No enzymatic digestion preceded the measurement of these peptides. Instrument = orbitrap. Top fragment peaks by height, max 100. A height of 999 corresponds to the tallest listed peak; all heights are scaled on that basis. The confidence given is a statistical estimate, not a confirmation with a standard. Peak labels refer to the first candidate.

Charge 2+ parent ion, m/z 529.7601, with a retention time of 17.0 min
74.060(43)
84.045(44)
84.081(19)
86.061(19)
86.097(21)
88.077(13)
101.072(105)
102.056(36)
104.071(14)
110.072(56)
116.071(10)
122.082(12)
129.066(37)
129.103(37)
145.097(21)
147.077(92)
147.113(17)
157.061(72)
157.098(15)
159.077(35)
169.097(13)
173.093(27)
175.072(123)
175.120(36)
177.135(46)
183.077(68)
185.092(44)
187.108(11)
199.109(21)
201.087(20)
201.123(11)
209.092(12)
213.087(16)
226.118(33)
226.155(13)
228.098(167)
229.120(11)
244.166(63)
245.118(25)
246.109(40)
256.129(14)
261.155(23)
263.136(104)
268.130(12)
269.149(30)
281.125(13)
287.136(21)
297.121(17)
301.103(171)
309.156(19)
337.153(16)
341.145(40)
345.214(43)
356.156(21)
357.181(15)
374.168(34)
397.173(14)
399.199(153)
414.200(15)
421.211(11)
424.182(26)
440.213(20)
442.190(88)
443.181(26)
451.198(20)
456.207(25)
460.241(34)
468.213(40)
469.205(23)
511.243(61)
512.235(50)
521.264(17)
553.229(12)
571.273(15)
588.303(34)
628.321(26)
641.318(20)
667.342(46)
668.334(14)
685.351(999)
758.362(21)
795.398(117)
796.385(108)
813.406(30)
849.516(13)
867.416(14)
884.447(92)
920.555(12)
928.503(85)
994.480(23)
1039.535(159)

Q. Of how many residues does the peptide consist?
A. 10 residues in total.

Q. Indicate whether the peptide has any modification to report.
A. No, none to report.

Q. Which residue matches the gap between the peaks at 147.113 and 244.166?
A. Between the peaks lies a gap of 97.053, matching proline (P), for which the residue mass is 97.053.

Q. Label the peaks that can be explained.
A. 685.351 = y6 | 228.098 = b3-H2O | 175.072 = b2 | 795.398 = y7-H2O | 796.385 = y7-NH3 | 101.072 = Q immonium | 147.077 = a2 | 884.447 = y8 | 157.061 = b2-H2O | 244.166 = y2 | 667.342 = y6-H2O | 84.045 = Q-NH3 immonium | 74.060 = T immonium | 345.214 = y3 | 246.109 = b3 | 341.145 = int(PQD) | 129.103 = y1-H2O | 159.077 = int(SA) | 374.168 = b4 | 588.303 = y5 | 460.241 = y4 | 226.118 = int(QP) | 813.406 = y7 | 469.205 = int(QPQD) | 199.109 = int(TP) | 287.136 = int(SAQ) | 356.156 = b4-H2O | 84.081 = K-NH3 immonium | 147.113 = y1 | 571.273 = y5-NH3 | 867.416 = y8-NH3 | 226.155 = y2-H2O

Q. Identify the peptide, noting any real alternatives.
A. SSAQPQDTPK, 99%

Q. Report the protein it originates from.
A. Protein Shroom2 (SHROOM2, Q13796), residues 1119 to 1128.

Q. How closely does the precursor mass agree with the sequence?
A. The calculated m/z is 529.7593, so the error is +1.6 ppm.

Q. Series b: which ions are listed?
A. b2, b3 and b4.

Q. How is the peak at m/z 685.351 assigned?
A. That peak, m/z 685.351, is y6: the last 6 residues (PQDTPK), charge 1+.